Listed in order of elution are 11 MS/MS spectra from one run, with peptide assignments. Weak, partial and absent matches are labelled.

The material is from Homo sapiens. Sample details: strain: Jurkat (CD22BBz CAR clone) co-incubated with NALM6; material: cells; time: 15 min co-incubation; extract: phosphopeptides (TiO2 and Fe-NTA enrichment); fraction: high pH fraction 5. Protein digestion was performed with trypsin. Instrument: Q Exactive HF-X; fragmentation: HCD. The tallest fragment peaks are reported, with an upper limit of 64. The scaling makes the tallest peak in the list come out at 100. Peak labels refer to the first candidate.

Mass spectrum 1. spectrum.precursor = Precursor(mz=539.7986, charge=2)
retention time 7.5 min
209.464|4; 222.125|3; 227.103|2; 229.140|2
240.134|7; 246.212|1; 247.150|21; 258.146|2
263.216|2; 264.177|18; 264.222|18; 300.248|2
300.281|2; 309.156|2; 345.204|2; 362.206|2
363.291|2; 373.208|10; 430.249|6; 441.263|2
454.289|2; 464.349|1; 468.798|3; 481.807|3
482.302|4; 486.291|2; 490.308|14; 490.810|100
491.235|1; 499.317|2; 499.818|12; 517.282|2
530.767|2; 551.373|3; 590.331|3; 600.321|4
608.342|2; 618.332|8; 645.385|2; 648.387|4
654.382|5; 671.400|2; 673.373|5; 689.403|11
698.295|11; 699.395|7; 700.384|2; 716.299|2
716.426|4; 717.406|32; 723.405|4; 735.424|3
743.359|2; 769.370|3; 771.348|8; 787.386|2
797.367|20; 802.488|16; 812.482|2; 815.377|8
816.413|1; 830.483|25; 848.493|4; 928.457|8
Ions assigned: y2-H2O+ = 246.212 | b2-NH3+ = 247.150 | b2+ = 264.177 | y2+ = 264.222 | y3+ = 363.291 | b4-H3PO4+ = 430.249 | p-H3PO4++ = 490.810 | b5-H3PO4+ = 517.282 | y5+ = 551.373 | b6-H3PO4+ = 618.332 | b6-H2O+ = 698.295 | b7-H3PO4+ = 717.406 | a7+ = 787.386 | b7-H2O+ = 797.367 | b7+ = 815.377 | b8-H3PO4+ = 830.483 | b8+ = 928.457
Peptide candidates:
  TR[+6.0201]PS[+79.9663]STVIK[+4.0251], probability 98%
PTMs: a heavy SILAC label on R2, phosphorylation on S4 and a SILAC label on K9 | Chemical formula: C36[13C]6H74[2H]4N13O17P | Precursor mass error: -0.2 ppm | Share of listed intensity explained: 61% | Stretches of unproven order: T1-R2, P3-S4, S5-T6

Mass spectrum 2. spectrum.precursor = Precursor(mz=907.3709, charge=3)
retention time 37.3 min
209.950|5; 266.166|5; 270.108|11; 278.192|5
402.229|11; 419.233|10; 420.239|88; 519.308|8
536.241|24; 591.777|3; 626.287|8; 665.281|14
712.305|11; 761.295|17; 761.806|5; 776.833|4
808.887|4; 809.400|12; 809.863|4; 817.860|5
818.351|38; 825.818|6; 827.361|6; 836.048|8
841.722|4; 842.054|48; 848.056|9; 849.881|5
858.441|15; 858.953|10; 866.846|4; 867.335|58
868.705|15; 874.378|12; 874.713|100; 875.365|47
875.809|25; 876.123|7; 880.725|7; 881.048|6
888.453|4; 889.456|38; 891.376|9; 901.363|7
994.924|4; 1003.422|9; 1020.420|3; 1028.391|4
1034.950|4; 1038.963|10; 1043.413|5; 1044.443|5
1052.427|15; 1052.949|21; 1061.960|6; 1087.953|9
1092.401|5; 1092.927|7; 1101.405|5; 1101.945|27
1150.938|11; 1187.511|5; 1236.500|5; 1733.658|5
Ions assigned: y2+ = 266.166 | PGD internal = 270.108 | y4-H2O+ = 402.229 | y4+ = 420.239 | y5+ = 519.308 | b4+ = 536.241 | b9++ = 591.777 | b10-H3PO4++ = 626.287 | b5+ = 665.281 | b12-H3PO4++ = 712.305 | b12++ = 761.295 | b13-H3PO4++ = 776.833 | b13++ = 825.818 | b14-H3PO4++ = 867.335 | p-H3PO4+++ = 874.713 | y9+ = 889.456 | b7+ = 891.376 | p-H2O+++ = 901.363 | b8+ = 1020.420 | b18-H3PO4++ = 1052.427 | b18-H2O++ = 1092.401 | y19++ = 1092.927 | b18++ = 1101.405 | b19-H3PO4++ = 1101.945 | b19++ = 1150.938 | b22-H3PO4++ = 1236.500 | b14-H3PO4+ = 1733.658
Peptide candidates:
  R[+6.0201]EEDEPEER[+6.0201]S[+79.9663]GDET[+79.9663]PGSEVPGDK[+4.0251], probability 99%
PTMs: a heavy SILAC label on R1, a heavy SILAC label on R9, phosphorylation on S10, phosphorylation on T14 and a SILAC label on K23 | Chemical formula: C89[13C]12H156[2H]4N30O53P2 | Precursor mass error: +1.2 ppm | Share of listed intensity explained: 56% | Stretches of unproven order: R1-D4, P6-E7, S10-D12, P15-E18, P20-G21, D22-K23

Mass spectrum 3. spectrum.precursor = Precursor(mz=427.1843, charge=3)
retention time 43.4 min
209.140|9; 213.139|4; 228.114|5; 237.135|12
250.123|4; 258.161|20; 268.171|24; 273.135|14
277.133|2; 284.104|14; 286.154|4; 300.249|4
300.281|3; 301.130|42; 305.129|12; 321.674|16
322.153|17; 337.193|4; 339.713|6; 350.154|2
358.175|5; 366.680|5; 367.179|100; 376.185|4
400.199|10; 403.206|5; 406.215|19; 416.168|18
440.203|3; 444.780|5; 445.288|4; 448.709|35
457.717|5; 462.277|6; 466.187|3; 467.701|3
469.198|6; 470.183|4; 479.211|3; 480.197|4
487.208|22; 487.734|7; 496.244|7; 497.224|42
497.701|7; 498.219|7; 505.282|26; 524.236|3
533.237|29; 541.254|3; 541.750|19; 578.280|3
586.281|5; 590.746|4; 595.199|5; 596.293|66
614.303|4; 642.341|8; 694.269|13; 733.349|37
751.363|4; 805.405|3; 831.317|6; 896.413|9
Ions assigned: HV-CO internal = 209.140 | HV internal = 237.135 | a2+ = 258.161 | y2+ = 268.171 | YH-CO internal = 273.135 | b2+ = 286.154 | YH internal = 301.130 | y3-H3PO4+ = 337.193 | y6-H3PO4++ = 367.179 | YHV internal = 400.199 | y6++ = 416.168 | y7-H3PO4++ = 448.709 | WYH internal = 487.208 | y4-H3PO4+ = 497.224 | y7++ = 497.701 | y8-H3PO4++ = 541.750 | b4+ = 586.281 | y8++ = 590.746 | y4+ = 595.199 | y5-H3PO4+ = 596.293 | y5+ = 694.269 | y6-H3PO4+ = 733.349 | y6+ = 831.317 | y7-H3PO4+ = 896.413
Peptide candidates:
  VWYHVC[+57.0215]S[+79.9663]SR[+6.0201], probability 95%
PTMs: carbamidomethylation on C6, phosphorylation on S7 and a heavy SILAC label on R9 | Chemical formula: C47[13C]6H77N16O17PS | Precursor mass error: -0.1 ppm | Share of listed intensity explained: 66% | Stretches of unproven order: C6-S7, S8-R9

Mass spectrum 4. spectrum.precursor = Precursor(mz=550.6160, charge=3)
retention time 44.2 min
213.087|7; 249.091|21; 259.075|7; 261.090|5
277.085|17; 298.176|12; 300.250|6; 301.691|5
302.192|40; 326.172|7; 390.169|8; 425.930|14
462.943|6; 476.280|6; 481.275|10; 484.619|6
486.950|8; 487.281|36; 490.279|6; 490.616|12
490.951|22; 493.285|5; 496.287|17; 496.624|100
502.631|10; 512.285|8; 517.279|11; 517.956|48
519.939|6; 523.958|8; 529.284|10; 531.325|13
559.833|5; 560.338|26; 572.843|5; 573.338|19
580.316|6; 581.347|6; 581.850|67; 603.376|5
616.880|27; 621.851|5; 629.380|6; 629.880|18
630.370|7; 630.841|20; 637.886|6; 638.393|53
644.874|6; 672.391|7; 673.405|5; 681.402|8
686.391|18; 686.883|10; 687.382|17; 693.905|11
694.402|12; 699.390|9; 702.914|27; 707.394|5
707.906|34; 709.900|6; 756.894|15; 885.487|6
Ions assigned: b2-CH4SO+ = 213.087 | a2+ = 249.091 | b2-H2O+ = 259.075 | b2+ = 277.085 | y4++ = 302.192 | b3-CH4SO+ = 326.172 | b3+ = 390.169 | p-H3PO4+++ = 517.956 | p-CH4SO+++ = 529.284 | y8-H3PO4++ = 531.325 | y8++ = 580.316 | y9-H3PO4++ = 581.850 | y4+ = 603.376 | y9++ = 630.841 | y10-H3PO4++ = 638.393 | y10++ = 687.382 | y11-H3PO4++ = 702.914
Peptide candidates:
  M[+15.9949]EITIR[+6.0201]NS[+79.9663]PYR[+6.0201]R[+6.0201], probability 99%
PTMs: oxidation on M1, a heavy SILAC label on R6, phosphorylation on S8, a heavy SILAC label on R11 and a heavy SILAC label on R12 | Chemical formula: C47[13C]18H111N22O23PS | Precursor mass error: +0.4 ppm | Share of listed intensity explained: 38% | Stretches of unproven order: M1-E2, I5-S8, P9-R12

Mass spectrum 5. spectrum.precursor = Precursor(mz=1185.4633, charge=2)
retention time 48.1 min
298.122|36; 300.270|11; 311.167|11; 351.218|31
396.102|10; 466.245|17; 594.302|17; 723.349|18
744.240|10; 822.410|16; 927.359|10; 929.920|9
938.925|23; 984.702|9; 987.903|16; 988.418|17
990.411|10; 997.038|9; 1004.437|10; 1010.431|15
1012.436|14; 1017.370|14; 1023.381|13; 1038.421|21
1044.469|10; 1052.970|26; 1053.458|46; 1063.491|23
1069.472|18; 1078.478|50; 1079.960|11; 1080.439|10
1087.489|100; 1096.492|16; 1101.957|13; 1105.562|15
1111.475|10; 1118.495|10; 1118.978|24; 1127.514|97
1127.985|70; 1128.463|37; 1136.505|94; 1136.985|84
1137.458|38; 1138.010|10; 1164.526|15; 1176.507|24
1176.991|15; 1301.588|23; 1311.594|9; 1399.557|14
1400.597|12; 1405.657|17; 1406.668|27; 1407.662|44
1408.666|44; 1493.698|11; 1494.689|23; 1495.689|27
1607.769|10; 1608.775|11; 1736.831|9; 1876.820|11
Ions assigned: b3-H3PO4+ = 298.122 | y3+ = 351.218 | b3+ = 396.102 | y4+ = 466.245 | y5+ = 594.302 | y6+ = 723.349 | y7+ = 822.410 | y18-H3PO4++ = 938.925 | y18++ = 987.903 | y19-H3PO4++ = 1004.437 | b10-H3PO4+ = 1010.431 | y20-H3PO4++ = 1052.970 | y10-H3PO4+ = 1063.491 | y20++ = 1101.957 | b11-H3PO4+ = 1111.475 | y11-H3PO4+ = 1164.526 | y12-H3PO4+ = 1301.588 | y12+ = 1399.557 | y18-H3PO4+ = 1876.820
Peptide candidates:
  S[+79.9663]PMSTNSSVHTGS[+79.9663]DVEQDAEK[+4.0251], probability 95%
PTMs: phosphorylation on S1, phosphorylation on S13 and a SILAC label on K21 | Chemical formula: C87H138[2H]4N26O45P2S | Precursor mass error: +2.2 ppm | Share of listed intensity explained: 22% | Stretches of unproven order: P2-M3, S4-V9, H10-D14, A19-K21

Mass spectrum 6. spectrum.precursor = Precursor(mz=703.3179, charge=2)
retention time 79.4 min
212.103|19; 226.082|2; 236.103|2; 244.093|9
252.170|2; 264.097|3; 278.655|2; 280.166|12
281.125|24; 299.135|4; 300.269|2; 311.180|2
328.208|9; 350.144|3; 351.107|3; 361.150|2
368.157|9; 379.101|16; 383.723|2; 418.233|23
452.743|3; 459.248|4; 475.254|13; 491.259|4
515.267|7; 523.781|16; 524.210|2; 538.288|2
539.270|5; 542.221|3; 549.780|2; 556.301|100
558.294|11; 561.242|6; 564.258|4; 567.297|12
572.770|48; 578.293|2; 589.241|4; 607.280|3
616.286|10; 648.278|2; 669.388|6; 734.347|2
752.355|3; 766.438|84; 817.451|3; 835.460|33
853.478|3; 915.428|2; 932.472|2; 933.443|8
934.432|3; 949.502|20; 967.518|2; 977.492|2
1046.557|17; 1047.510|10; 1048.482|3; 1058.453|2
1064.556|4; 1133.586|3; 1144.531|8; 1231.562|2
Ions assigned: PN internal = 212.103 | b3-H2O+ = 244.093 | SPN-H2O internal = 281.125 | SPN internal = 299.135 | y2-NH3+ = 311.180 | y2+ = 328.208 | PNS[+79.9663] internal = 379.101 | y6++ = 383.723 | y7-H3PO4++ = 418.233 | y3+ = 459.248 | y8-H3PO4++ = 475.254 | y9-H3PO4++ = 523.781 | y4-H2O+ = 538.288 | y4-NH3+ = 539.270 | b6-H3PO4+ = 542.221 | y4+ = 556.301 | y9-NH3++ = 564.258 | y10-H3PO4++ = 567.297 | y9++ = 572.770 | PNS[+79.9663]PL internal = 589.241 | y10-H2O++ = 607.280 | y10++ = 616.286 | y5+ = 669.388 | b8-H3PO4+ = 752.355 | y6+ = 766.438 | y7-H3PO4+ = 835.460 | y7-H2O+ = 915.428 | y7+ = 933.443 | y8-H3PO4+ = 949.502 | y9-H3PO4+ = 1046.557 | y10-H3PO4+ = 1133.586 | y9+ = 1144.531 | y10+ = 1231.562
Peptide candidates:
  SSSPNS[+79.9663]PLPMFR[+6.0201], probability 99%
PTMs: phosphorylation on S6 and a heavy SILAC label on R12 | Chemical formula: C51[13C]6H91N16O21PS | Precursor mass error: +0.6 ppm | Share of listed intensity explained: 82% | Stretches of unproven order: P4-N5, F11-R12

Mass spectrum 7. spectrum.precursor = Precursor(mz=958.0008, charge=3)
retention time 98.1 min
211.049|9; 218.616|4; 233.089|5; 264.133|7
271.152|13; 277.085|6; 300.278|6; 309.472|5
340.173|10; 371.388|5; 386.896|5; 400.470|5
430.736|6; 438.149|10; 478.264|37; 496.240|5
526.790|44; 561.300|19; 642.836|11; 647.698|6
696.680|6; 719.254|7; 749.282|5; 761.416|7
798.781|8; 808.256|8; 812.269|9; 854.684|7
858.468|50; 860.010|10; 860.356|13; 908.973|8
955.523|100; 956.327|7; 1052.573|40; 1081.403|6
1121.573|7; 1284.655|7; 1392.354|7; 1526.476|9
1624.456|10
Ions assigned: b2+ = 271.152 | M[+15.9949]E internal = 277.085 | b3-H3PO4+ = 340.173 | b3+ = 438.149 | y9++ = 478.264 | y10++ = 526.790 | y5+ = 561.300 | y12-H3PO4++ = 642.836 | b6-H3PO4+ = 719.254 | y7+ = 761.416 | y8+ = 858.468 | y9+ = 955.523 | y10+ = 1052.573 | y12-H3PO4+ = 1284.655
Peptide candidates:
  NRS[+79.9663]PS[+79.9663]DS[+79.9663]DM[+15.9949]EDYS[+79.9663]PPPSLSEVAR, probability 85%
PTMs: phosphorylation on S3, phosphorylation on S5, phosphorylation on S7, oxidation on M9 and phosphorylation on S13 | Chemical formula: C104H166N30O55P4S | Precursor mass error: +0.7 ppm | Share of listed intensity explained: 66% | Stretches of unproven order: N1-R2, P4-S13, S17-L18, S19-R23

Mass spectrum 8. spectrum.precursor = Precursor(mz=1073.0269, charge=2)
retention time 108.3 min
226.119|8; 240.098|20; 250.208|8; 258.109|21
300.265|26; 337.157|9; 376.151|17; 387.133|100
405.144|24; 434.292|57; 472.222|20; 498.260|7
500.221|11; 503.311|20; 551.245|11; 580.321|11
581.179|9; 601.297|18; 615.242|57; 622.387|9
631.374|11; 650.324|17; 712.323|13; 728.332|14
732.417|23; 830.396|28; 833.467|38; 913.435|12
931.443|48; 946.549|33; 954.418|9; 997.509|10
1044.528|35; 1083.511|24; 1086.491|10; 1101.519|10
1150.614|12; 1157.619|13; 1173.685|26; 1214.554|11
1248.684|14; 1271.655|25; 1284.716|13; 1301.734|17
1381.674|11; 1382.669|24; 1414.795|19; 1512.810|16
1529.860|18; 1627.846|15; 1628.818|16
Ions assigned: b2-H2O+ = 240.098 | y2+ = 250.208 | b2+ = 258.109 | b3-H2O+ = 387.133 | b3+ = 405.144 | y4+ = 434.292 | b4-H2O+ = 500.221 | y5-H3PO4+ = 503.311 | y5+ = 601.297 | b5-H2O+ = 615.242 | y6-H3PO4+ = 631.374 | y6-NH3+ = 712.323 | b6-H2O+ = 728.332 | y7-H3PO4+ = 732.417 | y7+ = 830.396 | y8-H3PO4+ = 833.467 | y8-H2O+ = 913.435 | y8+ = 931.443 | y9-H3PO4+ = 946.549 | y9+ = 1044.528 | b9-H2O+ = 1083.511 | b9+ = 1101.519 | b10-CH4SO+ = 1150.614 | y10+ = 1157.619 | y11-H3PO4+ = 1173.685 | y11+ = 1271.655 | y12-H3PO4+ = 1301.734 | y12-NH3+ = 1382.669 | y13+ = 1512.810 | y14-H3PO4+ = 1529.860 | y14+ = 1627.846
Peptide candidates:
  EQM[+15.9949]IDLQNLLTTQS[+79.9663]PSVK[+4.0251], probability 99%
PTMs: oxidation on M3, phosphorylation on S14 and a SILAC label on K18 | Chemical formula: C87H146[2H]4N23O35PS | Precursor mass error: +0.9 ppm | Share of listed intensity explained: 76% | Stretches of unproven order: E1-Q2, L6-Q7, T12-Q13, P15-S16, V17-K18

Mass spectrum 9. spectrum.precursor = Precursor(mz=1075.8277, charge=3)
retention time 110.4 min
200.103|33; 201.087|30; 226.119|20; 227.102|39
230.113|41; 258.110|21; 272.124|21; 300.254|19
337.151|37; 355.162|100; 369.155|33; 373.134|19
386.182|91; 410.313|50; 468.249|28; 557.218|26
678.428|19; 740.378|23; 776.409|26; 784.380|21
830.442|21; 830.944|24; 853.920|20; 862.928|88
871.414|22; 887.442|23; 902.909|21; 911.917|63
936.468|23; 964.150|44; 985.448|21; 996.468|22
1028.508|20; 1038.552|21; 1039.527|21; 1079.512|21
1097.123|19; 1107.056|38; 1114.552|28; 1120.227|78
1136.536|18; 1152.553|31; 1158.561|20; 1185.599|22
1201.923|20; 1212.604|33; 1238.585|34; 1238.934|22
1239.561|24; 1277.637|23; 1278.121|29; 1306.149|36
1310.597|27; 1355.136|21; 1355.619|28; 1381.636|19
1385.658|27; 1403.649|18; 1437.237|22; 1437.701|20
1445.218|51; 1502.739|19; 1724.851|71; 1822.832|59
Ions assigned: b2+ = 200.103 | EA internal = 201.087 | GEA internal = 258.110 | b3-NH3+ = 369.155 | b3+ = 386.182 | y3+ = 410.313 | b5-NH3+ = 557.218 | y6-H3PO4+ = 678.428 | y6+ = 776.409 | b7+ = 784.380 | y18-H3PO4++ = 862.928 | y18-H2O++ = 902.909 | y18++ = 911.917 | y19-H3PO4++ = 936.468 | y19++ = 985.448 | y10-H3PO4+ = 1038.552 | y9+ = 1079.512 | y10+ = 1136.536 | b11-H2O+ = 1238.585 | b11-NH3+ = 1239.561 | y25-H3PO4++ = 1277.637 | y26-H3PO4++ = 1306.149 | y12+ = 1310.597 | y26++ = 1355.136 | y13+ = 1381.636 | b12-H2O+ = 1385.658 | b12+ = 1403.649 | y18-H3PO4+ = 1724.851 | y18+ = 1822.832
Peptide candidates:
  QAWMGPIC[+57.0215]QLAFPGTGEASSGSTDAQS[+79.9663]PK[+4.0251]R[+6.0201], probability 90%
PTMs: carbamidomethylation on C8, phosphorylation on S27, a SILAC label on K29 and a heavy SILAC label on R30 | Chemical formula: C127[13C]6H204[2H]4N39O48PS2 | Precursor mass error: -1.6 ppm | Share of listed intensity explained: 49% | Stretches of unproven order: Q1-A2, G5-I7, C8-A11, P13-E17, S22-D24, A25-S27, P28-R30

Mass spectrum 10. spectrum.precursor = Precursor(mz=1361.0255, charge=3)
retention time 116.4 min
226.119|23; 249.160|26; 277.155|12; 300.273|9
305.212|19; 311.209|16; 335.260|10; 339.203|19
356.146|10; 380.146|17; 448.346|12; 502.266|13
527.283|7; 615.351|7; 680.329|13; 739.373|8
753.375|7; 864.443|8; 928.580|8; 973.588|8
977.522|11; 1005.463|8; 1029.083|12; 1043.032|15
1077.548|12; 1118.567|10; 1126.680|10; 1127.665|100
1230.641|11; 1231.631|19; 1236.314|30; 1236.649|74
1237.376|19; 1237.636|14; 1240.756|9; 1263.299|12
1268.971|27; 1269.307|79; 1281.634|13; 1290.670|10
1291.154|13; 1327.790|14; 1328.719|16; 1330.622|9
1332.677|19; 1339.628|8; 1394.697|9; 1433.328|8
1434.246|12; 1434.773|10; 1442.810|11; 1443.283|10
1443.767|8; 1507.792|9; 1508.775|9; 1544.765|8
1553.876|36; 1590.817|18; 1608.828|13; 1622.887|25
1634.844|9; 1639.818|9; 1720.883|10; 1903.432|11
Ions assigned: PGA internal = 226.119 | a2+ = 249.160 | b2+ = 277.155 | y3+ = 335.260 | LPGA internal = 339.203 | y4+ = 448.346 | b5+ = 502.266 | PGAITS internal = 527.283 | b6+ = 615.351 | y9+ = 973.588 | y11+ = 1127.665 | y12+ = 1240.756 | y36+++ = 1268.971 | y36+++ isotope = 1269.307 | y13+ = 1327.790 | b13+ = 1394.697 | b14+ = 1507.792 | y15+ = 1553.876 | b15-H2O+ = 1590.817 | b15+ = 1608.828 | y16-H3PO4+ = 1622.887 | y30++ = 1639.818 | y16+ = 1720.883
Peptide candidates:
  YLPGAITSPDEHILTPDSSFSK[+4.0251]S[+79.9663]PESLPGPALEDIAIK[+4.0251], probability 75%
  YLPGAITSPDEHILTPDSSFS[+79.9663]K[+4.0251]SPESLPGPALEDIAIK[+4.0251], probability 5%

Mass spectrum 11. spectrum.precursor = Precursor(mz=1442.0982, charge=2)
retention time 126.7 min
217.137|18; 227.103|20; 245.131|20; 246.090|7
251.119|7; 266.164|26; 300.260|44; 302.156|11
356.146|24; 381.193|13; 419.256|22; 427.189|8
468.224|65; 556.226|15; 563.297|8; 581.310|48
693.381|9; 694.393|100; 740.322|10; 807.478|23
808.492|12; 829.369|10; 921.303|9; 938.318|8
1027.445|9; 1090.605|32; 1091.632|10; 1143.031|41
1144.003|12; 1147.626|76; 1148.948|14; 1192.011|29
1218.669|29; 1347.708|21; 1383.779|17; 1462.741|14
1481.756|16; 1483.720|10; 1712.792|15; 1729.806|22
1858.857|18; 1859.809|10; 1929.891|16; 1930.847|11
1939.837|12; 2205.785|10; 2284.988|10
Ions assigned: a2+ = 217.137 | PE internal = 227.103 | b2+ = 245.131 | y2+ = 266.164 | b3+ = 302.156 | PEE internal = 356.146 | y3+ = 381.193 | y4+ = 468.224 | PEEAE internal = 556.226 | y5-H2O+ = 563.297 | y5+ = 581.310 | y6+ = 694.393 | b7-H2O+ = 740.322 | y7+ = 807.478 | b8+ = 829.369 | b10-H3PO4+ = 1027.445 | y9+ = 1090.605 | y10+ = 1147.626 | y21-H3PO4++ = 1192.011 | y11+ = 1218.669 | y12+ = 1347.708 | y13+ = 1462.741
Peptide candidates:
  MLGTPEEAES[+79.9663]S[+79.9663]EDEAGPWILLSDDK[+4.0251], probability 80%
  MLGT[+79.9663]PEEAESS[+79.9663]EDEAGPWILLSDDK[+4.0251], probability 15%
  MLGT[+79.9663]PEEAES[+79.9663]SEDEAGPWILLSDDK[+4.0251], probability 5%